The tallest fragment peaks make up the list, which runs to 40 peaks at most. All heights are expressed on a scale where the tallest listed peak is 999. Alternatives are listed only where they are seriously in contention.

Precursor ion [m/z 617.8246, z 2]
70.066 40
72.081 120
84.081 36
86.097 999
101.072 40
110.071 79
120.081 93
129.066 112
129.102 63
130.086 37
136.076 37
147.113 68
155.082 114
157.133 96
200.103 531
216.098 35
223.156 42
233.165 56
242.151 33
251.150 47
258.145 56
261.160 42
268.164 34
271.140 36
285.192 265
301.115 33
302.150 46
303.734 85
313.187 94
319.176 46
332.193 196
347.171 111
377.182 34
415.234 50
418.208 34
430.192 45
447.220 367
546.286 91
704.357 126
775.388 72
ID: AGAIFASAVN[Deamidated]GQK
ID confidence: 99%
Calculated monoisotopic mass: 1233.6354 Da; Precursor error: -0.6 ppm; Intensity explained: 79%; Bonds covered: 9 of 12; Measured neutral mass: 1233.635 Da
Fragment matches:
70.066 40 n/a
72.081 120 immonium V
84.081 36 immonium K-17
86.097 999 immonium L/I
101.072 40 a2
110.071 79 n/a
120.081 93 immonium F
129.066 112 b2
129.102 63 y1-18
130.086 37 y1-17
136.076 37 n/a
147.113 68 y1
155.082 114 n/a
157.133 96 n/a
200.103 531 b3
216.098 35 n/a
223.156 42 n/a
233.165 56 internal IF-28
242.151 33 internal GAI
251.150 47 n/a
258.145 56 y2-17
261.160 42 internal IF
268.164 34 n/a
271.140 36 n/a
285.192 265 a4
301.115 33 internal N[Deamidated]GQ
302.150 46 n/a
303.734 85 n/a
313.187 94 b4
319.176 46 n/a
332.193 196 y3
347.171 111 n/a
377.182 34 internal FASA
415.234 50 n/a
418.208 34 n/a
430.192 45 y4-17
447.220 367 y4
546.286 91 y5
704.357 126 y7
775.388 72 y8

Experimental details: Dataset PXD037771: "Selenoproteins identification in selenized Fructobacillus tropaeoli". Source organism: Fructobacillus tropaeoli. Recorded for this sample: strain: CRL 2034; material: cell-free extract; medium: MRSf; time: 24 h growth; extract: size-exclusion chromatography selenium peak fraction, trypsin digest. Protease used: trypsin. The instrument was Q Exactive HF, and the fragmentation method was HCD.